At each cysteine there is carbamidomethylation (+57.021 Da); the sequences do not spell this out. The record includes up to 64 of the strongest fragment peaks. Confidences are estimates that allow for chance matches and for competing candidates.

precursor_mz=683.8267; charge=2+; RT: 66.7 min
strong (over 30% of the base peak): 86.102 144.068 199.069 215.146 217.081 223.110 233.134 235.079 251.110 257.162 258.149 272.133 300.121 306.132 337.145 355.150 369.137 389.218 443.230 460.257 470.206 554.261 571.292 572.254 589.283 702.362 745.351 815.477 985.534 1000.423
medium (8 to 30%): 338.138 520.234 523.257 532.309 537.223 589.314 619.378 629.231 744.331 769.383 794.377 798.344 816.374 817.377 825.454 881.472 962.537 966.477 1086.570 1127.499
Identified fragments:
m/z 199.069: b2-H2O
m/z 217.081: b2
m/z 257.162: y2-H2O
m/z 258.149: y2-NH3
m/z 300.121: b3-H2O
m/z 389.218: y3
m/z 443.230: y4-NH3
m/z 460.257: y4
m/z 571.292: y5-H2O
m/z 589.283: y5
m/z 815.477: y7
Rank 1: DTTSM[Oxidation]LIEANQK
Match confidence: strong
Mods: oxidation on M5
Monoisotopic mass: 1365.6446 Da
Backbone bonds with an ion: 5 of 11
Protein: Adenylosuccinate synthetase (purA, P56137)
Organism: Helicobacter pylori
Observed mass: 1365.639 Da

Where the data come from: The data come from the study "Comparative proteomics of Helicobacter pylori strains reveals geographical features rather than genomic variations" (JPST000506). Sample details: organism: Helicobacter pylori. The proteins had been digested by trypsin.